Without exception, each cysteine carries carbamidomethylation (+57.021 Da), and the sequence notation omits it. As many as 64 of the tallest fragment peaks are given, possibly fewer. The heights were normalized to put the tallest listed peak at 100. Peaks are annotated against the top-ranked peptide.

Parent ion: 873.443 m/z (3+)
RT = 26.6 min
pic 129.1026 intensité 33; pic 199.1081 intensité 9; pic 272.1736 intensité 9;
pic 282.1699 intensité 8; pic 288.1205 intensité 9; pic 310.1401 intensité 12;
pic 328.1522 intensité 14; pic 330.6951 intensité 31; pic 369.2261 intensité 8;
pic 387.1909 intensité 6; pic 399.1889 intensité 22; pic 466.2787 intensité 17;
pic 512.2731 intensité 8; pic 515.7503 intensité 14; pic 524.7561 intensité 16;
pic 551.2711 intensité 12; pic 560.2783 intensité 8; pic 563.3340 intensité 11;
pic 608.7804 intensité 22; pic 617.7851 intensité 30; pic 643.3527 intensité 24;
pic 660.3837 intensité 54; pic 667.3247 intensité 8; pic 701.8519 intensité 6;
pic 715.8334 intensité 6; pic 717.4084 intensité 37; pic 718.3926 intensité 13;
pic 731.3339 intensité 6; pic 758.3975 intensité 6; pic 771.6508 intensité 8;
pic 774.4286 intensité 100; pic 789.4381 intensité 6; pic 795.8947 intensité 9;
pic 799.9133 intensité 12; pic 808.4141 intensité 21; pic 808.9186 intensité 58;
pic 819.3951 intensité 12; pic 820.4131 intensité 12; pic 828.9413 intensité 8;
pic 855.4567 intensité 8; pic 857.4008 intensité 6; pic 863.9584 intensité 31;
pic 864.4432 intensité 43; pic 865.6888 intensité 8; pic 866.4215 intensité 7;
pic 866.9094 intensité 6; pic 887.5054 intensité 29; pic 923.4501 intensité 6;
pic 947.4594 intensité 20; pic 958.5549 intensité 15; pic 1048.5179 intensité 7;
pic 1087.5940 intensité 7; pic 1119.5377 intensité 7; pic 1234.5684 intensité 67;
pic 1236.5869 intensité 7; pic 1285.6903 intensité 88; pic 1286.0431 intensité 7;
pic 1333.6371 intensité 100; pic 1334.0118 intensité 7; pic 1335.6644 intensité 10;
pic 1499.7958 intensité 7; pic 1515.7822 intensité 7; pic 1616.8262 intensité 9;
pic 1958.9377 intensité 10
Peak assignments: y2 at 272.1736 | y3 at 369.2261 | y4 at 466.2787 | y5 at 563.3340 | y5^2 at 282.1699 | y6 at 660.3837 | y6^2 at 330.6951 | y7 at 717.4084 | y8 at 774.4286 | y9 at 887.5054 | y10 at 958.5549 | y11 at 1087.5940 | y13 at 1285.6903 | y13^2 at 643.3527 | y15 at 1499.7958 | b6 at 560.2783 | b9 at 819.3951 | b10 at 947.4594 | b11 at 1048.5179 | b11^2 at 524.7561 | b12 at 1119.5377 | b13 at 1234.5684 | b13^2 at 617.7851 | b14 at 1333.6371 | b14^2 at 667.3247 | b18^2 at 866.4215 | b21 at 1958.9377 | b11-H2O^2 at 515.7503 | b12-H2O^2 at 551.2711 | b13-H2O^2 at 608.7804 | b18-H2O^2 at 857.4008 | internal PT at 199.1081 | internal TAD at 288.1205 | internal PTE-H2O at 310.1401 | internal PTE at 328.1522 | internal TADV at 387.1909 | internal PTEA at 399.1889 | internal PTEAL at 512.2731
Call: RSAGTSTGTQTADVPTEALGGPPPPPR
Confidence: confident
Observed mass: 2617.307 Da; Order taken from the database: R1-S6, T7-T9, P15-T16, P26-R27

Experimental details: Digestion enzyme: trypsin. Fragmentation by HCD; spectra measured on LTQ Orbitrap Elite.